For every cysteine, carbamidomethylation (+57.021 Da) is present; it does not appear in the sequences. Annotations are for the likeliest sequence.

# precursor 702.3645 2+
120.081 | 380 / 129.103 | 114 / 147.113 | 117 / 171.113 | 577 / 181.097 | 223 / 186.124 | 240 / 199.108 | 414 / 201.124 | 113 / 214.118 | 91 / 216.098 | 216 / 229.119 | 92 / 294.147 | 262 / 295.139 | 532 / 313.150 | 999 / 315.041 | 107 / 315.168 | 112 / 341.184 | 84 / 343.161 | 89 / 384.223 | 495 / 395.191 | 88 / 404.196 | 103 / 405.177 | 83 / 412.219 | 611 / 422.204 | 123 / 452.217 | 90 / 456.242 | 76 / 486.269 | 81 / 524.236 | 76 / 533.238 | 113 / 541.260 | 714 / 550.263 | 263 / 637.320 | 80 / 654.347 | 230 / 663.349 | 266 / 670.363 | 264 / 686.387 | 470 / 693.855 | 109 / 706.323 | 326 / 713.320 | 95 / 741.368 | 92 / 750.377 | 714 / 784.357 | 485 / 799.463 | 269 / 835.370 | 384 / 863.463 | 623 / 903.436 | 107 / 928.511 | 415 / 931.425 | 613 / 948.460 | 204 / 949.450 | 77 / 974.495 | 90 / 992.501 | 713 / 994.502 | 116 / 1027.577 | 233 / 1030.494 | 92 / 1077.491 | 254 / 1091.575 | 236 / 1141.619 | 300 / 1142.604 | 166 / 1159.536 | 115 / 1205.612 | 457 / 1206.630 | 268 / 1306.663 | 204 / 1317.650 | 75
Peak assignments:
  147.113 y1 +K
  294.147 y2 +M(ox)
  422.204 y3 +Q
  550.263 y4 +Q
  663.349 y5 +L
  750.377 y6 +S
  863.463 y7 +I
  992.501 y8 +E
  1091.575 y9 +V
  1205.612 y10 +N
  1306.663 y11 +T
  199.108 b2 +PT
  313.150 b3 +N
  412.219 b4 +V
  541.260 b5 +E
  654.347 b6 +I
  741.368 b7 +S
  129.103 y1-H2O
  404.196 y3-H2O
  405.177 y3-NH3
  486.269 y4-CH4SO
  533.238 y4-NH3
  799.463 y7-CH4SO
  928.511 y8-CH4SO
  974.495 y8-H2O
  1027.577 y9-CH4SO
  1141.619 y10-CH4SO
  181.097 b2-H2O
  295.139 b3-H2O
  395.191 b4-NH3
  524.236 b5-NH3
  637.320 b6-NH3
  171.113 a2
  384.223 a4
  670.363 precursor-CH4SO++
  693.855 precursor-NH3++
  186.124 internal NV-CO
  201.124 internal IS
  214.118 internal NV
  216.098 internal TN
  229.119 internal VE
  315.168 internal TNV
  343.161 internal NVE
  456.242 internal NVEI
Peptide: PTNVEISLQQM(ox)K, 99%
Mods: oxidation on M11 | Theoretical neutral mass: 1402.7126 Da | Precursor mass error: +1.3 ppm | Backbone bonds with an ion: 11 of 11 | Protein: Tropomodulin-2 (TMOD2, Q9NZR1) | Precursor neutral mass: 1402.714 Da | Residues whose order the peaks leave open: none

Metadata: Sample source (organism): Homo sapiens. Precursor fragmentation: HCD.